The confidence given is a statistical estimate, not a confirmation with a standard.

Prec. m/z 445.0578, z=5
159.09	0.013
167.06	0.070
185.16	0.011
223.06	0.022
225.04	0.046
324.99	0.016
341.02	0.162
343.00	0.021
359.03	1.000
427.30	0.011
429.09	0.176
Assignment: VLPPLEQVWNLLHLEHKR (tentative)
Observed mass: 2220.253 Da
Fragment assignments: 159.09: immonium W, 185.16: a2

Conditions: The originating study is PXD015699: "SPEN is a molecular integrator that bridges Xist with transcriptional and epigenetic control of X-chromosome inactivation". organism=Mus musculus. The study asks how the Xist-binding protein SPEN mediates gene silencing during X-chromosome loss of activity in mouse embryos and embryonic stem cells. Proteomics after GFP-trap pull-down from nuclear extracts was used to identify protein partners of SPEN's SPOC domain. Conditions of this sample: material: nuclear extract; extract: GFP-trap immunoprecipitate. Protein cleavage by trypsin. Instrument: Q Exactive HF-X (fragmentation by HCD).